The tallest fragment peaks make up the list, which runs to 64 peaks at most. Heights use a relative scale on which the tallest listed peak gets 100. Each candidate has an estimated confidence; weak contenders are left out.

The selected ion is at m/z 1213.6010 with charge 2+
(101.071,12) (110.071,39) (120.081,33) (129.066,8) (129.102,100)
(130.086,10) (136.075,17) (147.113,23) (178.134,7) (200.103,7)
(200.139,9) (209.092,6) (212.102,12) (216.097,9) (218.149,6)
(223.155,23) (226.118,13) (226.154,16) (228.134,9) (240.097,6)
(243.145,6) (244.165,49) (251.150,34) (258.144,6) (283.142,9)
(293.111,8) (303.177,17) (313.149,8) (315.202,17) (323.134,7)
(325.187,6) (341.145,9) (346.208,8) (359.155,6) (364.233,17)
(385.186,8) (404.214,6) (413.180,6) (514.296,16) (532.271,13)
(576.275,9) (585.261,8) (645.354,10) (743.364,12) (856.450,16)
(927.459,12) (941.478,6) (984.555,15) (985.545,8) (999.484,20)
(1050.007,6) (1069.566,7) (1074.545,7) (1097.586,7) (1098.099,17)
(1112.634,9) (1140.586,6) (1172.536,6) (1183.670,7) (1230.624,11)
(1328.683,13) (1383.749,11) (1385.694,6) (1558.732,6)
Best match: DDPSQSAN(+0.98)LLAEAKKLNDAQAPK selected as M+1, probability 50%; else DDPSQ(+0.98)SANLLAEAKKLNDAQAPK selected as M+1, probability 20%; else DDPSQ(+0.98)SAN(+0.98)LLAEAKKLNDAQAPK, probability 15%; else something unlisted, probability 15%
The extra dalton could be deamidation or an isotope peak.
Assignments, assuming the first:
(101.071,12)[Imm-Q] (110.071,39)[?] (120.081,33)[?] (129.066,8)[?] (129.102,100)[y1-H2O]
(130.086,10)[y1-NH3] (136.075,17)[?] (147.113,23)[y1] (178.134,7)[?] (200.103,7)[?]
(200.139,9)[?] (209.092,6)[?] (212.102,12)[?] (216.097,9)[?] (218.149,6)[?]
(223.155,23)[?] (226.118,13)[?] (226.154,16)[y2-H2O] (228.134,9)[?] (240.097,6)[?]
(243.145,6)[?] (244.165,49)[y2] (251.150,34)[?] (258.144,6)[?] (283.142,9)[?]
(293.111,8)[?] (303.177,17)[?] (313.149,8)[int. PSQ] (315.202,17)[y3] (323.134,7)[?]
(325.187,6)[?] (341.145,9)[?] (346.208,8)[?] (359.155,6)[?] (364.233,17)[?]
(385.186,8)[?] (404.214,6)[?] (413.180,6)[?] (514.296,16)[y5] (532.271,13)[?]
(576.275,9)[?] (585.261,8)[?] (645.354,10)[?] (743.364,12)[y7] (856.450,16)[y8]
(927.459,12)[?] (941.478,6)[?] (984.555,15)[y9] (985.545,8)[?] (999.484,20)[?]
(1050.007,6)[?] (1069.566,7)[?] (1074.545,7)[?] (1097.586,7)[?] (1098.099,17)[y21++]
(1112.634,9)[y10] (1140.586,6)[?] (1172.536,6)[?] (1183.670,7)[y11] (1230.624,11)[?]
(1328.683,13)[?] (1383.749,11)[y13] (1385.694,6)[?] (1558.732,6)[?]

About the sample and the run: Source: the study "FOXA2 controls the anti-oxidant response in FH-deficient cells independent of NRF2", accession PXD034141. Source organism: Mus musculus. Conditions of this sample: strain: Fh1fl/fl cell line; material: cells; genotype: wild type (Fh1 floxed); time: 48 hours culture; extract: RIME immunoprecipitation, on-bead tryptic digest. enzyme=trypsin. Setup: Q Exactive HF, HCD.